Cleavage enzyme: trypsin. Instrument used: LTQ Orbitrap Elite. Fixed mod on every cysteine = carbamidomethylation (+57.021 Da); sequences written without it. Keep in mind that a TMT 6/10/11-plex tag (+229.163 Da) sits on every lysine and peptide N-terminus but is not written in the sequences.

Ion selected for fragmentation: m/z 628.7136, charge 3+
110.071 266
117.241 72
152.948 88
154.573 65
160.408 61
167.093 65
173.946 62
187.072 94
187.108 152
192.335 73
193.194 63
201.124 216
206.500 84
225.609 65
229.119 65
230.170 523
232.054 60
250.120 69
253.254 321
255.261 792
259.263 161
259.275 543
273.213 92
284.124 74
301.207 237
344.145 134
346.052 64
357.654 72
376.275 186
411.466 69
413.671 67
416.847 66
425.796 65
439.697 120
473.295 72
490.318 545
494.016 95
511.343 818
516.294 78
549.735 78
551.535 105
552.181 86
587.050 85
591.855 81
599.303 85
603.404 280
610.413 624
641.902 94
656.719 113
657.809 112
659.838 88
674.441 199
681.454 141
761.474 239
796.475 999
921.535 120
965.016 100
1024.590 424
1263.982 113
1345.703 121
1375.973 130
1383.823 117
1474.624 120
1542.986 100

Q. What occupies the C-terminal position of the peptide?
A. Lysine, written K.

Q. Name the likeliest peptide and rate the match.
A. APLVADLDVSALNK
Certainty: secure, 99%

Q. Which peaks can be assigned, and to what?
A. 376.275 y1; 490.318 y2; 603.404 y3; 674.441 y4; 761.474 y5; 301.207 b1; 511.343 b3; 610.413 b4; 681.454 b5; 796.475 b6; 1024.590 b8; 473.295 y2-NH3; 273.213 a1; 187.072 AD internal; 187.108 VS internal; 201.124 DL-CO internal; 229.119 DL internal; 344.145 DLD internal; 230.170 intact tag

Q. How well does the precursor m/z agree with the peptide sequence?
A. From the calculated m/z, 628.7117, an error of +3.0 ppm follows.

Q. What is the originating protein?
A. Fibrinogen C-terminal domain-containing protein (MGAL_10B077667, A0A8B6DXC7), residues 46 to 59.